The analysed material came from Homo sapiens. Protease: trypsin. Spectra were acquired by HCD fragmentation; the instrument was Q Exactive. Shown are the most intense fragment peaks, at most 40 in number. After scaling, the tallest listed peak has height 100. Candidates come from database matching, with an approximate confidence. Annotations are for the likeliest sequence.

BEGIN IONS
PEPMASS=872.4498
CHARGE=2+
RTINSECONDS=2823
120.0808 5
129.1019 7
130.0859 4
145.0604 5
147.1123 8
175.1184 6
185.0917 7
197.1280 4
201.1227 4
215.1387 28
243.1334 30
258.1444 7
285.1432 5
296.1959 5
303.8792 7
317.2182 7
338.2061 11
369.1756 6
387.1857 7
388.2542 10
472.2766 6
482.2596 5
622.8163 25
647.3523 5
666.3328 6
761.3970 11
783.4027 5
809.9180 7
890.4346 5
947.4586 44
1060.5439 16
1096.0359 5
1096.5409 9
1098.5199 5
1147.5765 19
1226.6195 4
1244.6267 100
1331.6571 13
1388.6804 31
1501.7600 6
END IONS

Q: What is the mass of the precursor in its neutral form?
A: The expression (m/z − 1.00728) × 2 evaluates to 1742.885 Da.

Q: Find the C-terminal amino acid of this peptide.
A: Residue: lysine (K).

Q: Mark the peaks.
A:
mz,ion
147.1123,y1+ +K
317.2182,y3+ +GL
388.2542,y4+ +A
647.3523,y6+ +C(cam)V
761.3970,y7+ +N
890.4346,y8+ +E
947.4586,y9+ +G
1060.5439,y10+ +L
1147.5765,y11+ +S
1244.6267,y12+ +P
622.8163,y12++
1331.6571,y13+ +S
666.3328,y13++
1388.6804,y14+ +G
1501.7600,y15+ +L
243.1334,b2+ +EL
129.1019,y1-H2O+
130.0859,y1-NH3+
1226.6195,y12-H2O+
338.2061,b3-H2O+
482.2596,b5-H2O+
215.1387,a2+
145.0604,int(GS)
185.0917,int(SP)
201.1227,int(SL)
258.1444,int(LGS)
387.1857,int(SLGE)

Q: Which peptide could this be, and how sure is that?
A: ELLGSPSLGENC(cam)VAGLK
Assignment confidence: high, 99%

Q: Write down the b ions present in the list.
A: b2.

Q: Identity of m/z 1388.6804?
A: You are looking at y14+ at m/z 1388.6804, which corresponds to the last 14 residues (GSPSLGENCVAGLK), charge 1+.